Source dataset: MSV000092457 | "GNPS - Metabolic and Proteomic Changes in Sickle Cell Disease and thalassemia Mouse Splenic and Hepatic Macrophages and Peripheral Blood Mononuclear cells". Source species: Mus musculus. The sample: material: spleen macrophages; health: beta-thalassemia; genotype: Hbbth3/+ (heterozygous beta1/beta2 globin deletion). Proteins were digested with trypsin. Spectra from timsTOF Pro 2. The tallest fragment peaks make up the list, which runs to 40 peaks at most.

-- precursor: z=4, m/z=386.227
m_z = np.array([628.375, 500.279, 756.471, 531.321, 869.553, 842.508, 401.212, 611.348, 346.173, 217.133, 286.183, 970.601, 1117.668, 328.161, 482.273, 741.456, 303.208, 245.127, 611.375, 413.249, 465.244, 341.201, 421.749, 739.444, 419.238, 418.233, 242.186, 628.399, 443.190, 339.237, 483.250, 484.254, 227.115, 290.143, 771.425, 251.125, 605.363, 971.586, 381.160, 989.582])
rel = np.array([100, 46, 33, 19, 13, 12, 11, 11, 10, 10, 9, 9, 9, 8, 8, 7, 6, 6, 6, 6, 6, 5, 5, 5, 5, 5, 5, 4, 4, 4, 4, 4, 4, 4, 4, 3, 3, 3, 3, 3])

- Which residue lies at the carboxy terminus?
  Lysine (K)

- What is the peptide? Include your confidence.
  VLDPFTIKPLDRK
Certainty: high

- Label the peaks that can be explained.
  {"y4": 531.321, "y5": 628.375, "y6": 756.471, "y7": 869.553, "y8": 970.601, "y9": 1117.668, "y2-NH3": 286.183, "y3-NH3": 401.212, "y5-NH3": 611.348, "y6-NH3": 739.444, "int PF-CO": 217.133, "int IK": 242.186, "int PF": 245.127, "int PFT-H2O": 328.161, "int IKP": 339.237, "int PFT": 346.173, "int PLDR": 482.273}

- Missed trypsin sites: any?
  Count: 1. Location: after R12.

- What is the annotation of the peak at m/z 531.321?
  mz=531.321; ion=y4; description=the last 4 residues (LDRK), charge 1+

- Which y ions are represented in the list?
  y4, y5, y6, y7, y8 and y9.

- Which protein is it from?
  Transketolase (Tkt, P40142), residues 531 to 543.